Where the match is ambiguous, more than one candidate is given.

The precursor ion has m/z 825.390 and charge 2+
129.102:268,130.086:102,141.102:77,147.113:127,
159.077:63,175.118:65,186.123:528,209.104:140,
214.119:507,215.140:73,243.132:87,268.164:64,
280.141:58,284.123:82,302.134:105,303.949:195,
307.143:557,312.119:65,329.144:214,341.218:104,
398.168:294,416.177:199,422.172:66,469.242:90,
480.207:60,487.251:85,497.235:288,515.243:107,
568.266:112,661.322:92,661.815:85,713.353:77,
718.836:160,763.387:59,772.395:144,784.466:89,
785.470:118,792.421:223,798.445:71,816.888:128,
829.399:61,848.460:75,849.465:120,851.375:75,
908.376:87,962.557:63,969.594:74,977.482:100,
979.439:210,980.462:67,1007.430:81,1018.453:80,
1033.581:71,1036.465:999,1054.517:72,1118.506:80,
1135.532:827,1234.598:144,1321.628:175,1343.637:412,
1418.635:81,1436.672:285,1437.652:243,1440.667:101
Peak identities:
147.113	y_1
307.143	y_2
422.172	y_3
851.375	y_6
979.439	y_8
1036.465	y_9
1135.532	y_10
568.266	y_10++
1234.598	y_11
1321.628	y_12
661.322	y_12++
1436.672	y_13
718.836	y_13++
214.119	b_2
329.144	b_3
416.177	b_4
515.243	b_5
1343.637	b_13
129.102	y_1-H2O
130.086	y_1-NH3
1018.453	y_9-H2O
1118.506	y_10-NH3
1418.635	y_13-H2O
312.119	b_3-NH3
398.168	b_4-H2O
497.235	b_5-H2O
186.123	a_2
487.251	a_5
816.888	prec-NH3++
284.123	int. VDS-H2O
302.134	int. VDS
Candidates, best first:
#1 NVDSVVGGAC[Carbamidomethyl]RLDC[Carbamidomethyl]K | 0.99
PTMs: carbamidomethylation on C10 and carbamidomethylation on C14
Formula: C65H112N22O24S2
Explained intensity: 70%
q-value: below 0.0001
Taxon: Mus musculus
Measured neutral mass: 1648.765 Da
Residues the ladder does not order: N1-V2, G8-A9, C10-L12

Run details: Biological source: Mus musculus. Digestion was done with trypsin. Instrument: Q Exactive HF (fragmentation by HCD).